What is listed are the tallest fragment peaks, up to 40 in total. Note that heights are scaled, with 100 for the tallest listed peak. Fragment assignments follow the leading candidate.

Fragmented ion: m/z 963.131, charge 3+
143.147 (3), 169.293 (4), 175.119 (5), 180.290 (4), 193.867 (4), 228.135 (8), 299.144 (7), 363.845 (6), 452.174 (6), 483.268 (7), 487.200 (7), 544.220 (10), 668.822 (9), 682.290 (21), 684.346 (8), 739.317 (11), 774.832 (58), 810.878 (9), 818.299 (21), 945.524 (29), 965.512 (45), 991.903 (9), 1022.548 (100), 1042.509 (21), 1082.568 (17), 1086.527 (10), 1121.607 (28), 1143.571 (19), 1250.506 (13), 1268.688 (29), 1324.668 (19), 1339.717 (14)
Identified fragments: 175.12 [y1]; 228.14 [int(IN)]; 483.27 [y9^2]; 544.22 [b10^2]; 682.29 [b12^2]; 684.35 [y6]; 739.32 [b13^2]; 774.83 [b14^2]; 818.30 [b7]; 965.51 [y9]; 1022.55 [y10]; 1121.61 [y11]; 1250.51 [b11]; 1268.69 [y12]; 1339.72 [y13]
Top hit: DDYSHAEPATYINAAFVGPLAYFAAGR
Estimated confidence: 90%
Also possible: none found
PTMs: none
Calculated mass: 2886.3613 Da
Matched intensity: 68%
Organism: Arabidopsis thaliana
Measured neutral mass: 2886.371 Da
Order not shown by the fragments: D1-E7, P8-T10, P19-A21, Y22-G26

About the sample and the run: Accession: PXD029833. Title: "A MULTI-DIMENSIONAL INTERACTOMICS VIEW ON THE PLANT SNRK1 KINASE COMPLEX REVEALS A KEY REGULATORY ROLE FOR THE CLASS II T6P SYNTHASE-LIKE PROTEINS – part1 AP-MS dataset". The sample was prepared from Arabidopsis thaliana. The study maps the protein interaction landscape of the plant SnRK1 kinase complex in Arabidopsis. This part holds affinity purification–mass spectrometry runs of GSrhino-tagged SnRK1 subunits and interactors, expressed in cell cultures or seedlings, with some experiments using DSP cross-linking or digitonin. Protease for the digest: trypsin.